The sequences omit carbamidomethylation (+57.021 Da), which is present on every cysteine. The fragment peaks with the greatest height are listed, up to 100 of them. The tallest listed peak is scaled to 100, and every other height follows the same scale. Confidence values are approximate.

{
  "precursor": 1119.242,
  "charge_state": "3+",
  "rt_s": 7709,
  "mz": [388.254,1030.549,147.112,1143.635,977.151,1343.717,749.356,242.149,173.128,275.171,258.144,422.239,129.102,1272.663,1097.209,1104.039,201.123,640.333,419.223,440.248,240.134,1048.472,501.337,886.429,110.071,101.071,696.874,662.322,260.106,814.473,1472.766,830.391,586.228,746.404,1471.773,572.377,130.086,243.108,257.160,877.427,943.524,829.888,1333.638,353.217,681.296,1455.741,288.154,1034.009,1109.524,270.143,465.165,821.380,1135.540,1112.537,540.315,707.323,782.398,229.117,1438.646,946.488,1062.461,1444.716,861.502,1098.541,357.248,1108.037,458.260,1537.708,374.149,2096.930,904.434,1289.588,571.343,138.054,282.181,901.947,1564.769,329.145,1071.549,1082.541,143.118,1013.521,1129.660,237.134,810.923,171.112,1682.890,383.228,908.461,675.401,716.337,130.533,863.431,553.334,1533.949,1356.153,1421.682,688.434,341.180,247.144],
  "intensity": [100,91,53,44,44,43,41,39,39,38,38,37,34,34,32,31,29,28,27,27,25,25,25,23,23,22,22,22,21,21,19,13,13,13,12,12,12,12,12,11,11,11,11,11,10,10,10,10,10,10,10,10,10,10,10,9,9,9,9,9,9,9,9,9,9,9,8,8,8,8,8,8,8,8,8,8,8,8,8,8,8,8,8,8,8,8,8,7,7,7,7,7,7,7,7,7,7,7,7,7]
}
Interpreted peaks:
m/z 147.112: y1
m/z 275.171: y2
m/z 388.254: y3
m/z 501.337: y4
m/z 572.377: y5
m/z 814.473: y7
m/z 943.524: y8
m/z 1030.549: y9
m/z 1143.635: y10
m/z 1272.663: y11
m/z 1343.717: y12
m/z 1471.773: y13
m/z 260.106: b2
m/z 374.149: b3
m/z 716.337: b6
m/z 829.888: b14^2+
m/z 886.429: b15^2+
m/z 129.102: y1-18
m/z 130.086: y1-17
m/z 257.160: y2-18
m/z 258.144: y2-17
m/z 1013.521: y9-17
m/z 586.228: b5-17
m/z 707.323: b12-17^2+
m/z 821.380: b14-17^2+
m/z 877.427: b15-18^2+
m/z 1034.009: b18-17^2+
m/z 1098.541: b19-17^2+
m/z 101.071: a1
m/z 173.128: internal IS-28
m/z 201.123: internal IS
m/z 229.117: internal ID
m/z 242.149: internal LQ
m/z 243.108: internal NQ
m/z 329.145: internal QAE
m/z 830.391: b14^2+ 13C
m/z 1472.766: y13 13C
First choice: QMNQTLQDKTNQIDLLQAEISENQAIIQK
Certainty: 99%
Mods: none | Source protein: Golgin subfamily B member 1 (GOLGB1, Q14789) | Measured neutral mass: 3354.704 Da | Residues whose order the peaks leave open: Q1-M2, Q4-L6, Q7-D14, N23-Q24

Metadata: Organism of origin: Homo sapiens. The peptides come from proteins digested with trypsin. Tandem mass spectra were obtained by HCD.